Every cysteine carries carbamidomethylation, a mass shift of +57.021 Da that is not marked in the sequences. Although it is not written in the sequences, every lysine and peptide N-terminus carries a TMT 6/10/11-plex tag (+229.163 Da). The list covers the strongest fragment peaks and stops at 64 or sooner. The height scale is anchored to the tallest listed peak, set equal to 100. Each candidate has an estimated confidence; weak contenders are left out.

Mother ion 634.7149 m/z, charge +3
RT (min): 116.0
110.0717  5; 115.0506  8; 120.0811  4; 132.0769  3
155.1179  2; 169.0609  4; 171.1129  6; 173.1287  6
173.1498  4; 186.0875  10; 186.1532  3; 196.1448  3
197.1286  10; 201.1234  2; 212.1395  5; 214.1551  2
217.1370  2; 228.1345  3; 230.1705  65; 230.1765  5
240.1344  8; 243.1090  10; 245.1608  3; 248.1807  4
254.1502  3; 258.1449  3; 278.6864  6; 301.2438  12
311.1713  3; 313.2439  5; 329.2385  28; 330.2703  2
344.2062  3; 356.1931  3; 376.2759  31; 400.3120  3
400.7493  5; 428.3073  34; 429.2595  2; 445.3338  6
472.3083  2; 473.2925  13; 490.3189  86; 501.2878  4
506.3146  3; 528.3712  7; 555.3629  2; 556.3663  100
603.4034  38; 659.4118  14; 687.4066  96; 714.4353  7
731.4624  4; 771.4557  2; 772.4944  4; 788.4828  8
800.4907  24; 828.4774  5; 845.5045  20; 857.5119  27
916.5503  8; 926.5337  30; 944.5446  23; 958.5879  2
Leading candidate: VVQMLGSLGGQINK - 99%
Chemical formula: C78[13C]8H150N20[15N]2O23S; Precursor mass error: +2.9 ppm; Intensity explained: 88%; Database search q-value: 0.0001; Observed mass: 1901.123 Da; Stretches of unproven order: none
Annotation: [(115.0506, "internal GG"), (171.1129, "internal LG"), (173.1287, "internal SL-CO"), (186.0875, "internal GQ"), (201.1234, "internal SL"), (228.1345, "internal VQ"), (230.1705, "whole tag"), (240.1344, "internal LGS-H2O"), (243.1090, "internal GGQ"), (258.1449, "internal LGS"), (301.2438, "a1"), (329.2385, "b1"), (356.1931, "internal QIN"), (376.2759, "y1"), (400.3120, "a2"), (428.3073, "b2"), (472.3083, "y2-H2O"), (473.2925, "y2-NH3"), (490.3189, "y2"), (528.3712, "a3"), (556.3663, "b3"), (603.4034, "y3"), (659.4118, "a4"), (687.4066, "b4"), (714.4353, "y4-NH3"), (731.4624, "y4"), (771.4557, "y5-NH3"), (772.4944, "a5"), (788.4828, "y5"), (800.4907, "b5"), (828.4774, "y6-NH3"), (845.5045, "y6"), (857.5119, "b6"), (916.5503, "a7"), (926.5337, "b7-H2O"), (944.5446, "b7"), (958.5879, "y7")]

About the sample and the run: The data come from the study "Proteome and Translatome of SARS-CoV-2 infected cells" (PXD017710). Organism of origin: Homo sapiens. The proteins had been digested by trypsin. Note that the data were acquired on Q Exactive HF with HCD fragmentation.